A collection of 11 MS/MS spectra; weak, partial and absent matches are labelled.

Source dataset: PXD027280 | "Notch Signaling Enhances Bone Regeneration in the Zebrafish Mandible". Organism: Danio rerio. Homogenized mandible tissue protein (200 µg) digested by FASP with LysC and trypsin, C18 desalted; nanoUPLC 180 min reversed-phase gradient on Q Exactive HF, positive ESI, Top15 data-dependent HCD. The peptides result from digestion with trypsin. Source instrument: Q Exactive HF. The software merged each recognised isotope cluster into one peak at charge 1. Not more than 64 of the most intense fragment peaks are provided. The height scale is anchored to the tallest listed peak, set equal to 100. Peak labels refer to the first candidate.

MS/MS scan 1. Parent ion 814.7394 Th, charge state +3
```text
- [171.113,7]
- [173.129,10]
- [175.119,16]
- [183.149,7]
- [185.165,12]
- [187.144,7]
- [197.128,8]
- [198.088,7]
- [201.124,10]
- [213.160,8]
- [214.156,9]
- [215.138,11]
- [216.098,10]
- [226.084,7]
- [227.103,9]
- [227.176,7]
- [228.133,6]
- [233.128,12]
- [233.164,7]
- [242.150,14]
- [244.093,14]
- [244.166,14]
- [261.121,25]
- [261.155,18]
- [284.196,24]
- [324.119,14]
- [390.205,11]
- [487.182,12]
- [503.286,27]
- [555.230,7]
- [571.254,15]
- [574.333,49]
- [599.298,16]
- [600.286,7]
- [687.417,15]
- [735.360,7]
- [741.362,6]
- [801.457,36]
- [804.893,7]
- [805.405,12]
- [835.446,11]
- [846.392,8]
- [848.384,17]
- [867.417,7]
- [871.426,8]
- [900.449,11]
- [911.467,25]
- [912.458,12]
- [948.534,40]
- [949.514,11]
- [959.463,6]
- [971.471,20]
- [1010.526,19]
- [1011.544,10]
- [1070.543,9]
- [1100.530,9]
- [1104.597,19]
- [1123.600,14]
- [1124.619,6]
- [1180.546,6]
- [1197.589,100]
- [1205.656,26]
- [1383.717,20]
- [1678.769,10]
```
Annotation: 175.119 [y1], 390.205 [y3], 503.286 [y4], 574.333 [y5], 687.417 [y6], 801.457 [y7], 948.534 [y8], 1104.597 [y10], 1205.656 [y11]
Peptide: GGN[Deamidated]GGQDESHALLTGVFNIAIQSR
Reliability: likely, 75%
Close rivals: something unlisted, long shot, 25%

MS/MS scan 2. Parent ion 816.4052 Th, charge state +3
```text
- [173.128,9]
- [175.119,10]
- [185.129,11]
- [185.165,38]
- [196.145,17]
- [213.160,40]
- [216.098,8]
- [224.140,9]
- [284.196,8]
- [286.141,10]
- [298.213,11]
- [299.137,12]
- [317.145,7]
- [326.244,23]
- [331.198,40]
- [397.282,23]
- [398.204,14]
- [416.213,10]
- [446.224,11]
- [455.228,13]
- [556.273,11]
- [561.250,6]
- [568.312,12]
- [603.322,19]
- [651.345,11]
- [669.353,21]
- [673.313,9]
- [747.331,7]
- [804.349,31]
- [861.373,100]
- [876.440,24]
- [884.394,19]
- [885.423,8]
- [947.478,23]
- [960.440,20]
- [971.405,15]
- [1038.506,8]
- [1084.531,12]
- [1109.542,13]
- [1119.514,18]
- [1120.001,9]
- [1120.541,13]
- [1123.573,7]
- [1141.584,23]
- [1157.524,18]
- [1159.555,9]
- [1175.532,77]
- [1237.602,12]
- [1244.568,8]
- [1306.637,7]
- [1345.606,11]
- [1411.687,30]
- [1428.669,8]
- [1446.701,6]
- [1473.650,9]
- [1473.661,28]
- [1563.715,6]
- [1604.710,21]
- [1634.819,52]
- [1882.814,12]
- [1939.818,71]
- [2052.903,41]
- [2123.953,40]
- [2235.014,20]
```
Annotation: 175.119 [y1], 1120.541 [y9], 1306.637 [y10], 185.129 [b2], 1141.584 [b10], 216.098 [y4-NH3++], 1123.573 [b10-H2O]
Peptide: LAAHSTLHFYWQSRLM[Carbamidomethyl]ASDR
Reliability: long shot, 30%
Close rivals: LAAHSTLHFYWQSRLMASD[Carbamidomethyl]R, long shot, 5%; something unlisted, likely, 65%
Localization is not certain.

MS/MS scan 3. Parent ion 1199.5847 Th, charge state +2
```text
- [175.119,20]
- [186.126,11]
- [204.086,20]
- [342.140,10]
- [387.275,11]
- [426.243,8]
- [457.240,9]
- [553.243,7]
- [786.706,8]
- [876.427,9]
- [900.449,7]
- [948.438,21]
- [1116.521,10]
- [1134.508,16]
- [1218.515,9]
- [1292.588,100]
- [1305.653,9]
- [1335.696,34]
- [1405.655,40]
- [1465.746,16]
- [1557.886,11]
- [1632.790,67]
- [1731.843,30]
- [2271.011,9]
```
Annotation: 175.119 [y1], 948.438 [y10], 1134.508 [y11], 1292.588 [y13], 1405.655 [y14], 1632.790 [y16], 1731.843 [y17], 1116.521 [y11-H2O], 1218.515 [y12-NH3]
Peptide: FSGN[Deamidated]FLVNLLGTWSDTSTGGPAR
Reliability: toss-up, 55%
Close rivals: FSGNFLVNLLGTWSDTSTGGPAR isolated at M+1, long shot, 35%
The extra dalton could be deamidation or an isotope peak.

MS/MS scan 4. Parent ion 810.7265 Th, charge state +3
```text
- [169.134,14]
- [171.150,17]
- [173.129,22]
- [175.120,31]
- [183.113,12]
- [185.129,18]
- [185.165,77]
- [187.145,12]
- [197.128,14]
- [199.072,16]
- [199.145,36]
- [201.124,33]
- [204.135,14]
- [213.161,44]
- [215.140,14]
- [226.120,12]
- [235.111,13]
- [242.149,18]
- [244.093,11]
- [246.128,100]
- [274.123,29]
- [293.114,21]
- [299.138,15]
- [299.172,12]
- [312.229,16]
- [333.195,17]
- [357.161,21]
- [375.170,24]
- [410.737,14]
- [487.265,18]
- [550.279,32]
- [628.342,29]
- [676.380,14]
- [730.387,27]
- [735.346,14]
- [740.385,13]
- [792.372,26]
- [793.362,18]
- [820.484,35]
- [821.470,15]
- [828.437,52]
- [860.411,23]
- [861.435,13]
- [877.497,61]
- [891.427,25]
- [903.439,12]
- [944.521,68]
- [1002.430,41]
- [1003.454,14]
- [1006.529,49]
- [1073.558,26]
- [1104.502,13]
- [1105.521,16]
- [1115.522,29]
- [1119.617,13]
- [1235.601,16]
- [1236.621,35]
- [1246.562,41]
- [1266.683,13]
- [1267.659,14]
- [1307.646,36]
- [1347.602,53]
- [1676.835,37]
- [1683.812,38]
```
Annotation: 204.135 [y1], 820.484 [y6], 410.737 [y6++], 877.497 [y7], 1006.529 [y8], 1119.617 [y9], 1266.683 [y10], 213.161 [b2], 333.195 [y2-H2O], 1105.521 [b20-NH3++], 185.165 [a2]
Peptide: LVTGSDDNC[Carbamidomethyl]TTFLEGPPFKFK[Carbamidomethyl]
Reliability: long shot, 30%
Close rivals: LVTGSDDNC[Carbamidomethyl]TTFLEGPPFK[Carbamidomethyl]FK, long shot, 10%; something unlisted, toss-up, 60%
Localization is not certain.

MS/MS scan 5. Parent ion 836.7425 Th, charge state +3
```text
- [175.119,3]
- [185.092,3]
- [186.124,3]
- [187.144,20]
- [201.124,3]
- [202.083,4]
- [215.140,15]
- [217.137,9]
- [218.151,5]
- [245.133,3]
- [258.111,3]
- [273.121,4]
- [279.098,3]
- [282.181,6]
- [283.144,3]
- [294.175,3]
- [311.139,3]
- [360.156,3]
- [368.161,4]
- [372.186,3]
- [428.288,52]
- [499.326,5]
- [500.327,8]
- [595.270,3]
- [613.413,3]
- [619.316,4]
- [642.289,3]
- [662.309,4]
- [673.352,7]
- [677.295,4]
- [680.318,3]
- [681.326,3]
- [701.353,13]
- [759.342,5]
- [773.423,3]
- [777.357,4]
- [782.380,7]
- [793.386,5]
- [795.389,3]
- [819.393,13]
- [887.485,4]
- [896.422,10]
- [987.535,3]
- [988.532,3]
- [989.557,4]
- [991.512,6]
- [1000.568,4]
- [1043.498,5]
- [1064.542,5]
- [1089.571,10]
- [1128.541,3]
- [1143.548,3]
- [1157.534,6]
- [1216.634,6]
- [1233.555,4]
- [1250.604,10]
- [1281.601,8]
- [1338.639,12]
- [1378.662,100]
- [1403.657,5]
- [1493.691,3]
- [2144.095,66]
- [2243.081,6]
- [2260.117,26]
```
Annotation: 1281.601 [y11], 1378.662 [y12], 1493.691 [y13], 215.140 [b2], 795.389 [y7-NH3], 681.326 [y12-NH3++], 187.144 [a2], 368.161 [int GYF]
Peptide: TLVGYGYFIDPPDQETAHQVEK isolated at M+1
Reliability: toss-up, 55%
Close rivals: something unlisted, toss-up, 45%

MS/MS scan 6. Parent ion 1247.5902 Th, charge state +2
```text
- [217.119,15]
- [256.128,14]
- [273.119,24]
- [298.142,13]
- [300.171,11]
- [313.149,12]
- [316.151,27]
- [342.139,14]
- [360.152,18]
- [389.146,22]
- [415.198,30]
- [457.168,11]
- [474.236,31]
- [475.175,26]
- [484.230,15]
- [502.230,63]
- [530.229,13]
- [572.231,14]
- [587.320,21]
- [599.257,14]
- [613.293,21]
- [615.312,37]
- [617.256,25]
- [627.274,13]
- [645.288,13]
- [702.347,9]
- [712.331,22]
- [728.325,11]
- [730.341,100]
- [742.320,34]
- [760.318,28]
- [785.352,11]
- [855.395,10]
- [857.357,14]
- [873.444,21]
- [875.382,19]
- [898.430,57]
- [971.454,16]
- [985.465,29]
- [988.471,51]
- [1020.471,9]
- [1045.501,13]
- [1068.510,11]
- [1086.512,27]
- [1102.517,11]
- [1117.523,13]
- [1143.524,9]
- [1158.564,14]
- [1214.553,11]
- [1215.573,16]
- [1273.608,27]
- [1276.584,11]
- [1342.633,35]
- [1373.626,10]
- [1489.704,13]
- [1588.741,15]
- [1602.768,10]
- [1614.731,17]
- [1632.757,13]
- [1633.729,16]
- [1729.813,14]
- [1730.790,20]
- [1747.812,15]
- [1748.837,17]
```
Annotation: 730.341 [b8], 971.454 [b11], 1633.729 [b19], 1730.790 [b20], 898.430 [y9-H2O], 712.331 [b8-H2O]
Peptide: GDSGVKGEPGSAGPQ[Deamidated]GPPGPSGEEGKR isolated at M+2
Reliability: long shot, 20%
Close rivals: GDSGVKGEPGSAGPQGPPGPSGEEGKR isolated at M+3, long shot, 5%; something unlisted, likely, 75%
The extra dalton could be deamidation or an isotope peak.

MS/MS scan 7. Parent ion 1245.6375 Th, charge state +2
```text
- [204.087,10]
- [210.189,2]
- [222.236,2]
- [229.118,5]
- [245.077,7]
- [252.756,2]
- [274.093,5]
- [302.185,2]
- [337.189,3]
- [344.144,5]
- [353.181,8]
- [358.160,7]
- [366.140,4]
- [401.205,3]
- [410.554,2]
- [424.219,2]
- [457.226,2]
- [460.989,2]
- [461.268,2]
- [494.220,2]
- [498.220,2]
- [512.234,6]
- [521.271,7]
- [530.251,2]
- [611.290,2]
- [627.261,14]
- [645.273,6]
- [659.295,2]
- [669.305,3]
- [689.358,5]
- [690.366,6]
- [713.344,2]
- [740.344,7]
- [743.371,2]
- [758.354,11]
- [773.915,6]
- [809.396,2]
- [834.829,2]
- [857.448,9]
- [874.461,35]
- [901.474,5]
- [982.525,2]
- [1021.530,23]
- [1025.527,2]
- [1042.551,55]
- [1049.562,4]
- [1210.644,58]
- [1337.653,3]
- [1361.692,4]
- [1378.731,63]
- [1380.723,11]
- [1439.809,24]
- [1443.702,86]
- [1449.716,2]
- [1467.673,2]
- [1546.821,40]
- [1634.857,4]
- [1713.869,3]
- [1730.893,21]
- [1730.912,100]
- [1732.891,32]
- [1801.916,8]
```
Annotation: 461.268 [y4], 874.461 [y8], 1042.551 [y10], 1210.644 [y12], 1378.731 [y14], 1546.821 [y16], 773.915 [y16++], 1730.912 [y18], 901.474 [y19++], 229.118 [b2], 358.160 [b3], 457.226 [b4], 758.354 [b7], 1025.527 [y10-NH3], 1361.692 [y14-NH3], 1713.869 [y18-NH3], 669.305 [b6-H2O], 740.344 [b7-H2O], 245.077 [int DE], 337.189 [int PAPA], 344.144 [int DEV], 353.181 [int APSP], 401.205 [int VETA], 521.271 [int PSPAPA]
Peptide: IDEVETAPSPAPAPAPAPSTQNSIK isolated at M+2
Reliability: near certain, 99%
Close rivals: none close

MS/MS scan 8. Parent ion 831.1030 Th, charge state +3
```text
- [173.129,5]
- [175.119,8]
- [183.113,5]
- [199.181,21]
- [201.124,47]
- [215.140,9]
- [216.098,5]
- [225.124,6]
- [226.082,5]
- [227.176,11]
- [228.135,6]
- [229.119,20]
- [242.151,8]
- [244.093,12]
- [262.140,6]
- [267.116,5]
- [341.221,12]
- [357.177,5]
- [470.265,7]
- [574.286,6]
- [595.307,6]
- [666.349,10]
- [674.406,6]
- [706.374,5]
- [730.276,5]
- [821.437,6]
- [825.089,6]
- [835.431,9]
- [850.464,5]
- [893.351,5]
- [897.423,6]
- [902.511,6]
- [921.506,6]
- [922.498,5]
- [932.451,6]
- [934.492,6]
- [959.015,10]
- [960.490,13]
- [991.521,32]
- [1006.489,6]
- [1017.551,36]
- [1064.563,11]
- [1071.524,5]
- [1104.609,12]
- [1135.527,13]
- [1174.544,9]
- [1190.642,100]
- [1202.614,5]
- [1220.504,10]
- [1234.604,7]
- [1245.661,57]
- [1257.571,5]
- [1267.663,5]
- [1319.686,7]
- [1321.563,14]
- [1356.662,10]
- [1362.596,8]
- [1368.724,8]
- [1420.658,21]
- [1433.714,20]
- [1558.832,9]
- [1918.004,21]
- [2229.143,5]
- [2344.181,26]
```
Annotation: 262.140 [y2], 574.286 [y5], 932.451 [y8], 960.490 [b8], 1202.614 [b10], 1558.832 [b13], 959.015 [b16++], 1064.563 [b18++], 2229.143 [b19], 2344.181 [b20], 1071.524 [y9-NH3], 825.089 [p-NH3+++]
Peptide: RGQTFQIELELSRPFNPNTDK isolated at M+1
Reliability: toss-up, 55%
Close rivals: something unlisted, toss-up, 45%

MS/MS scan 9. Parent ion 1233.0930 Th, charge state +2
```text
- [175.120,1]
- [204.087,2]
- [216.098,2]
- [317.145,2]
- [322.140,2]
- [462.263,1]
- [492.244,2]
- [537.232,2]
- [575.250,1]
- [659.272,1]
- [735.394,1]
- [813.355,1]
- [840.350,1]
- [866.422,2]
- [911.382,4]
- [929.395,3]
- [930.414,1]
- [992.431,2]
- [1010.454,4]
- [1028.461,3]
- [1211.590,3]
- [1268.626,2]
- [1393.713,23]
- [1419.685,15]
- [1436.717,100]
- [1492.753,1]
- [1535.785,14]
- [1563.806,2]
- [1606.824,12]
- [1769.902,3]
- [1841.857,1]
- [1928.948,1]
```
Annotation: 175.120 [y1], 462.263 [y4], 735.394 [y7], 866.422 [y8], 322.140 [b3], 537.232 [b5], 929.395 [b9], 1028.461 [b10], 840.350 [b8-H2O], 911.382 [b9-H2O], 1010.454 [b10-H2O]
Peptide: GYTSQSAYAVPAGSTRMSSVTSVR isolated at M+2
Reliability: very likely, 90%
Close rivals: none close

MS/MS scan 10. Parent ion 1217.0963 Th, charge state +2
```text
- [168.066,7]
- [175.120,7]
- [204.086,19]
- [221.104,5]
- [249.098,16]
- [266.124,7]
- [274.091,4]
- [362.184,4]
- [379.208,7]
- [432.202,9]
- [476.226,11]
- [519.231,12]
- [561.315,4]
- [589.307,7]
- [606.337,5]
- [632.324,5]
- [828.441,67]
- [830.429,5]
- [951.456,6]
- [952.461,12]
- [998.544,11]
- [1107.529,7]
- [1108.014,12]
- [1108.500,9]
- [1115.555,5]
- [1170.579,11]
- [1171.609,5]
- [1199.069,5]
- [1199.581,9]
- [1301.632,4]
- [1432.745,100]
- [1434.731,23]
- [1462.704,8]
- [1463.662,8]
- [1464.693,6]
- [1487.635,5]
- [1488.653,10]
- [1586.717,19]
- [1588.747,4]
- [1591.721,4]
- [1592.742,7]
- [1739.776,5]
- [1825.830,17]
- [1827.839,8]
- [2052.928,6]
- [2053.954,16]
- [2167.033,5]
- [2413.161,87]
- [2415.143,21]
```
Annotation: 175.120 [y1], 432.202 [y3], 519.231 [y4], 632.324 [y5], 828.441 [y7], 998.544 [y9], 1170.579 [y11], 1462.704 [y13], 1591.721 [y14], 1825.830 [y16], 266.124 [b2], 379.208 [b3], 606.337 [b6], 249.098 [b2-NH3], 362.184 [b3-NH3], 476.226 [b5-NH3], 589.307 [b6-NH3], 951.456 [b9-H2O], 952.461 [b9-NH3], 1487.635 [b14-NH3], 1586.717 [b15-NH3]
Peptide: QHLGGISFEYEGDAVPVLSPC[Carbamidomethyl]R isolated at M+2
Reliability: near certain, 99%
Close rivals: none close

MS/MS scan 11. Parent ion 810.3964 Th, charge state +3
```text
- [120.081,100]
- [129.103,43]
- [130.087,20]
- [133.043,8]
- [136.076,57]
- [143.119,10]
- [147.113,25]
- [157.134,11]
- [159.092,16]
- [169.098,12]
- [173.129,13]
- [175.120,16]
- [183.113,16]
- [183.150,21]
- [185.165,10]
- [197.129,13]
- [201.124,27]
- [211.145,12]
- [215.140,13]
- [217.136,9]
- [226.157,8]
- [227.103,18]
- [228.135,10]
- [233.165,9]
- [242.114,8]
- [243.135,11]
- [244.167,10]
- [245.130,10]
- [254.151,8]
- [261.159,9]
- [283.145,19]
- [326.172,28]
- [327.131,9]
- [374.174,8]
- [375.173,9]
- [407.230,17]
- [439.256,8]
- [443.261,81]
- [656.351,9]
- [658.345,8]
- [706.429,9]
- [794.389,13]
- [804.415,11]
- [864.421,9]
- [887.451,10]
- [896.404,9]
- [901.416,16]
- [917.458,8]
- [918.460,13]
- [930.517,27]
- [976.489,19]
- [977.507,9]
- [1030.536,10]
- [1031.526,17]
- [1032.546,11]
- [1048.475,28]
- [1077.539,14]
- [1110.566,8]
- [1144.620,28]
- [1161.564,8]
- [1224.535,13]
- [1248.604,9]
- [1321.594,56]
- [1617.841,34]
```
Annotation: 147.113 [y1], 261.159 [y3], 896.404 [y8], 1224.535 [y12], 1321.594 [y13], 794.389 [b7], 129.103 [y1-H2O], 130.087 [y1-NH3], 976.489 [b9-H2O], 136.076 [imm(Y)]
Peptide: LHMPSLDISLPGGDVDVEEYGGK isolated at M+1
Reliability: very likely, 90%
Close rivals: none close